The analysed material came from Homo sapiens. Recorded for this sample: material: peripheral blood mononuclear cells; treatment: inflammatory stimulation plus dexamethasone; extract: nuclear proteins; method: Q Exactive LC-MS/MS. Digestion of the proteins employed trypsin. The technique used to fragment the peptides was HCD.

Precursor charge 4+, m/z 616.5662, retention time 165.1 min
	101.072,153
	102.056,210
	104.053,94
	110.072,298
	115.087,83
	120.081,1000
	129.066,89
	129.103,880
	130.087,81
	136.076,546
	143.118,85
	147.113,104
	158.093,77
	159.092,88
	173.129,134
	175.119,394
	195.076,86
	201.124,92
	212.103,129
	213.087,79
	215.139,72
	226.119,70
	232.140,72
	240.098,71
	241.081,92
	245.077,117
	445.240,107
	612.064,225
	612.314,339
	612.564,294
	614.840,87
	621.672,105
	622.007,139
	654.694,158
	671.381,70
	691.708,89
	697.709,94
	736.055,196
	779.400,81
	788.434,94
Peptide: QEDEVMRAYLQQLRQETGLR (prob. 90%)
PTMs: none; Error: +0.8 ppm; Matched intensity: 47%; Bond coverage: 8 of 19; Protein: Actin-related protein 2/3 complex subunit 3 (ARPC3, O15145); Residues: 124-143; Order not shown by the fragments: Q1-E2, M6-R7, A8-Y9, Q11-L19
Peaks accounted for: a(1) = 101.072 | imm(E) = 102.056 | imm(M) = 104.053 | imm(Y) = 136.076 | y(1)-NH3 = 158.093 | y(1) = 175.119 | b(2)-H2O = 240.098 | b(2)-NH3 = 241.081 | parent-H2O 4+ = 612.064 | parent-NH3 4+ = 612.314 | parent-NH3 4+ 13C = 612.564 | y(10) 2+ = 614.840 | y(15) 3+ = 621.672 | y(15) 3+ 13C = 622.007 | y(16) 3+ = 654.694 | y(11) 2+ = 671.381 | y(17) 3+ = 697.709 | y(18) 3+ = 736.055 | y(13) 2+ = 788.434